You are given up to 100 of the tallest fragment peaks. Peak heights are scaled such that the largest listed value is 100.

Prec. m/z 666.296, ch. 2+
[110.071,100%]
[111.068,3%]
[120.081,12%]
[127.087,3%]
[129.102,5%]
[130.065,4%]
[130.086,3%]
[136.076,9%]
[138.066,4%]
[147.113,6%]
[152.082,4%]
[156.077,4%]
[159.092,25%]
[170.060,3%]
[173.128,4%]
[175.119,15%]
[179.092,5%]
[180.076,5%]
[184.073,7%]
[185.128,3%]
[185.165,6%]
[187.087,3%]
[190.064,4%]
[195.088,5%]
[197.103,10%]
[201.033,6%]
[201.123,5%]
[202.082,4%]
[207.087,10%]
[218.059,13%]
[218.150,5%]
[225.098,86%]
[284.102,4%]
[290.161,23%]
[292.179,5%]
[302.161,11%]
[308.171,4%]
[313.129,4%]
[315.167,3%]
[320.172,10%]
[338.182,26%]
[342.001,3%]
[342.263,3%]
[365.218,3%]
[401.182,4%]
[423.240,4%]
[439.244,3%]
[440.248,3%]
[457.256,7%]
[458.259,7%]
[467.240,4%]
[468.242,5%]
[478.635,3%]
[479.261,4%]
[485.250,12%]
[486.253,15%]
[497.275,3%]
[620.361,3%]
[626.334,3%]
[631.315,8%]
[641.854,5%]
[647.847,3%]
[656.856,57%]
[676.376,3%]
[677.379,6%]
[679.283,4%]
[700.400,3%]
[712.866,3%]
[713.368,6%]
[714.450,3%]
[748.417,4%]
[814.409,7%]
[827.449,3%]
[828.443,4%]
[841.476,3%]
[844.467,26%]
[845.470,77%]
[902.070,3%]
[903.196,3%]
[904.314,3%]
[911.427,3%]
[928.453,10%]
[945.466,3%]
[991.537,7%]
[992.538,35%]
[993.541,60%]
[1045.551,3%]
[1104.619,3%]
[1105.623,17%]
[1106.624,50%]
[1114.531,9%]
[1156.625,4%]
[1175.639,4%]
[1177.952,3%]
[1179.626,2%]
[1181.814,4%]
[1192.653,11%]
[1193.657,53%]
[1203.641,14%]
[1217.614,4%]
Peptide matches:
1. GC(+57.02)WNTSFNFAK (90%)
Mods: carbamidomethylation on C2 | Chemical formula: C60H82N16O17S | Explained intensity: 11% | Cleavages seen: 9 of 10 | Precursor neutral mass: 1330.577 Da
Peak labels: 159.092 = imm(W); 218.059 = b2; 120.081 = imm(F); 928.453 = y8; 1114.531 = y9; 814.409 = y7; 713.368 = y6; 147.113 = y1; 129.102 = y1-H2O; 218.150 = y2; 201.123 = y2-NH3; 190.064 = a2; 479.261 = y4; 911.427 = y8-NH3; 365.218 = y3; 626.334 = y5; 130.086 = y1-NH3
Further peaks fit a co-eluting peptide: HSIFPAGPSFIR [z=2] - 175.119 = y1; 225.098 = b2; 338.182 = b3; 485.250 = b4; 676.376 = y6; 844.467 = y8; 991.537 = y9; 1104.619 = y10

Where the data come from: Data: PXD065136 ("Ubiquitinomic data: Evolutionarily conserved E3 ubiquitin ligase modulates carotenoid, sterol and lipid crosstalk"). Derived from Phaffia rhodozyma. Conditions of this sample: strain: CBS 6938; material: cells; time: 12 h culture; extract: K-ε-GG ubiquitin remnant peptide enrichment. Proteins were cut into peptides with trypsin. Data were collected with HCD fragmentation on Q Exactive HF-X.